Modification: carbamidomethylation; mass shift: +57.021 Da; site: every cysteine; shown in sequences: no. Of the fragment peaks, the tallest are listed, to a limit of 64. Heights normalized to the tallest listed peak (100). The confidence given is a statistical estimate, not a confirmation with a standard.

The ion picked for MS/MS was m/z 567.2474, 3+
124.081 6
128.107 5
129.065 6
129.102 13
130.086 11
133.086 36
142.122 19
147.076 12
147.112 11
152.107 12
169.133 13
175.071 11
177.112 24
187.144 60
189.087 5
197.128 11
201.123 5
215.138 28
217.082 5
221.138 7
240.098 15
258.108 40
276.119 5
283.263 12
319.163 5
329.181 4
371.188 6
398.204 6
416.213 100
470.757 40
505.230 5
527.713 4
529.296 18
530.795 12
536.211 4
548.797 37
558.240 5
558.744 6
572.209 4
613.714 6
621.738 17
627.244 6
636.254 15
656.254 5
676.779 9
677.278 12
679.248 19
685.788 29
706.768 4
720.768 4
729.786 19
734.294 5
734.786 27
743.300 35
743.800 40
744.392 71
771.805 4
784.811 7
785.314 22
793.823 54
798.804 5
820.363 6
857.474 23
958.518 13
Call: LTDVAEECQNNQLK with a calcium ion in place of two protons (+37.947 Da); the site is not settled
Certainty: 90%
Neutral mass: 1698.720 Da
What each peak is:
| m/z | ion |
|---|---|
| 744.392 | y(6)+ |
| 187.144 | a(2)+ |
| 793.823 | y(13)++ |
| 743.800 | y(12)++ isotope |
| 743.300 | y(12)++ |
| 685.788 | y(11)++ |
| 215.138 | b(2)+ |
| 734.786 | y(12)-NH3++ |
| 785.314 | y(13)-NH3++ |
| 636.254 | y(10)++ |
| 129.102 | y(1)-H2O+ |
| 677.278 | y(11)-NH3++ |
| 147.112 | y(1)+ |
| 130.086 | y(1)-NH3+ |
| 197.128 | b(2)-H2O+ |
| 676.779 | y(11)-H2O++ |
| 784.811 | y(13)-H2O++ |
| 627.244 | y(10)-H2O++ |
| 734.294 | y(12)-H2O++ |
| 536.211 | y(8)++ |

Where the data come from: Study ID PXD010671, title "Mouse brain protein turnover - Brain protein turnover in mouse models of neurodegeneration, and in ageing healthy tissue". Taxonomy: Mus musculus. Experimental condition: medium: heavy lysine (13C6-lysine) diet. Proteins were digested with trypsin. Instrument used: Q Exactive. Fragmentation used: HCD.